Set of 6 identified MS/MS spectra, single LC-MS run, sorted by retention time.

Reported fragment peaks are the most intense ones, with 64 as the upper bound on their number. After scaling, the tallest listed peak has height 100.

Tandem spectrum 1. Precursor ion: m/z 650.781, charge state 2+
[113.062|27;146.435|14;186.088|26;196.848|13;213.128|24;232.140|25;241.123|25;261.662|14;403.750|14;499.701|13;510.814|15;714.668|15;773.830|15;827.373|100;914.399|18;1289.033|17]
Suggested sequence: ANNSSPGYYDGR [0.90]
Elemental formula: C54H77N17O21
Annotated peaks:
186.088 b2
232.140 y2
827.373 y7
914.399 y8

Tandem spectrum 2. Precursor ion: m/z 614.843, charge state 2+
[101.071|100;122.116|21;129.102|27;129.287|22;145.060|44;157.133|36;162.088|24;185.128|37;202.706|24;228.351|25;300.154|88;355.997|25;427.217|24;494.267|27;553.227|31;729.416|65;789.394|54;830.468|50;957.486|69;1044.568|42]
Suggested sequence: IADVTPEVEKK [0.90]
Elemental formula: C54H93N13O19; Species: Physcomitrium patens
Annotated peaks:
129.102 y1-18
157.133 a2
185.128 b2
300.154 b3
427.217 internal-VTPE
729.416 y6
830.468 y7
1044.568 y9

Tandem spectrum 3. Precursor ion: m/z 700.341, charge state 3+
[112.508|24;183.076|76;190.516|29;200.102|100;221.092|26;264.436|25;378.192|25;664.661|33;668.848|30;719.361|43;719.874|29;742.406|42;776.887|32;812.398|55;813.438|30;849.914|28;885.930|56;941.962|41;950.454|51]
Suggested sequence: AQEFADTGIDHTAPPATAGTK [0.90]
Elemental formula: C90H139N25O33; Species: Physcomitrium patens
Annotated peaks:
183.076 b2-17
200.102 b2
668.848 y14^2
719.361 y15^2
742.406 y8
776.887 y16^2
812.398 y17^2
813.438 y9
885.930 y18^2
950.454 y19^2

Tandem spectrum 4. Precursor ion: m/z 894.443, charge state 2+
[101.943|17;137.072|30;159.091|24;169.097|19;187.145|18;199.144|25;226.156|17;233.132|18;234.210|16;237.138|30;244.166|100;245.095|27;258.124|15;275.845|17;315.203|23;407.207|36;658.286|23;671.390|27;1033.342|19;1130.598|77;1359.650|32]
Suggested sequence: APM[+15.9949]IDNPAYQGIWAPK [0.90]
Elemental formula: C82H122N20O23S; Species: Physcomitrium patens
Annotated peaks:
159.091 imm. W
169.097 b2
226.156 y2-18
244.166 y2
245.095 internal-PM[+15.9949]
258.124 internal-WA
315.203 y3
658.286 b6
671.390 y6
1130.598 y10
1359.650 y12

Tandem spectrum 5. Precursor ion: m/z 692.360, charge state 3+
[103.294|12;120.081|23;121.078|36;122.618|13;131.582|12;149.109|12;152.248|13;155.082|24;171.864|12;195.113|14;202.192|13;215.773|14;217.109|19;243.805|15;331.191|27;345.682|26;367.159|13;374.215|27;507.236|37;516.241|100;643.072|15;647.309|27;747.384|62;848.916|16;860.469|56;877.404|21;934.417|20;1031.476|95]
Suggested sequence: LAPPPPPFGGLPGTESADQAR [0.90]
Elemental formula: C93H143N25O29; Species: Physcomitrium patens
Annotated peaks:
120.081 imm. F
155.082 internal-PG
195.113 internal-PP
374.215 y3
507.236 y10-18^2
516.241 y10^2
647.309 y6
848.916 y17^2
877.404 y8
934.417 y9
1031.476 y10

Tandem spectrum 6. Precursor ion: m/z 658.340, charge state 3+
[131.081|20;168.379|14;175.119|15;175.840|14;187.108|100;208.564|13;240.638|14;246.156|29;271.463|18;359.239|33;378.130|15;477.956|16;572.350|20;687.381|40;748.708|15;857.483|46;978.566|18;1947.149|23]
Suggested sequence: ASLDMILNEEGLDNVIAR [0.90]
Elemental formula: C83H141N23O30S
Annotated peaks:
131.081 a2
175.119 y1
246.156 y2
359.239 y3
572.350 y5
687.381 y6
857.483 y8

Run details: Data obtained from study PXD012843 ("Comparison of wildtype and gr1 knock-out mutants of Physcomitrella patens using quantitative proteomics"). The sample originates from Physcomitrium patens. Recorded for this sample: material: protonema; treatment: low light; mixed genotypes: wild type background (plastid roGFP2 sensor line) and gr1 knockout. Digestion protease: trypsin. Run on Q Exactive, fragmented with HCD.